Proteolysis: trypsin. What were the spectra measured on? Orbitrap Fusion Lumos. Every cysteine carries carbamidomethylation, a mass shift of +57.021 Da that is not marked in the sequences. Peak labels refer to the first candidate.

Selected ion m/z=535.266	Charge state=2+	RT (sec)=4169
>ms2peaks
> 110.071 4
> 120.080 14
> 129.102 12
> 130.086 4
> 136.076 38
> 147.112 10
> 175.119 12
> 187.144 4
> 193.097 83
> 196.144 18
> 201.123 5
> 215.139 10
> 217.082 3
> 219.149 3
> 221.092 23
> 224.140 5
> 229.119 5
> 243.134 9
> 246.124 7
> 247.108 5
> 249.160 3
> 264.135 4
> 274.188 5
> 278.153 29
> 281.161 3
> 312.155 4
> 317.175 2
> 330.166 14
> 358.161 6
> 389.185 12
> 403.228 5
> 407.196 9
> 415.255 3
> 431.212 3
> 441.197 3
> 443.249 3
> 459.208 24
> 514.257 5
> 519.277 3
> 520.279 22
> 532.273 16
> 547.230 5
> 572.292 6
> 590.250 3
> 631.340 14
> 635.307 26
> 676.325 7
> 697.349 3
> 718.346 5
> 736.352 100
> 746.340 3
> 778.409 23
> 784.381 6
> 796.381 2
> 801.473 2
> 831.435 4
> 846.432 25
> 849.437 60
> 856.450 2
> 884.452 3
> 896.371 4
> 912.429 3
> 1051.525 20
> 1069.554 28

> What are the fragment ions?
y1 147.112 | y2 278.153 | y3 407.196 | y4 520.279 | y5 635.307 | y6 736.352 | y7 849.437 | b2 221.092 | y1-H2O 129.102 | y1-NH3 130.086 | y3-H2O 389.185 | y6-H2O 718.346 | y7-H2O 831.435 | a2 193.097 | int IT-CO 187.144 | int DL-CO 201.123 | int IT 215.139 | int TD 217.082 | int DL 229.119 | int LE 243.134 | int ITD-H2O 312.155 | int ITD 330.166 | int DLE 358.161 | int ITDL 443.249 | int TDLE 459.208 | imm. Y 136.076

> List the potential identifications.
1. GYITDLEMK: 0.99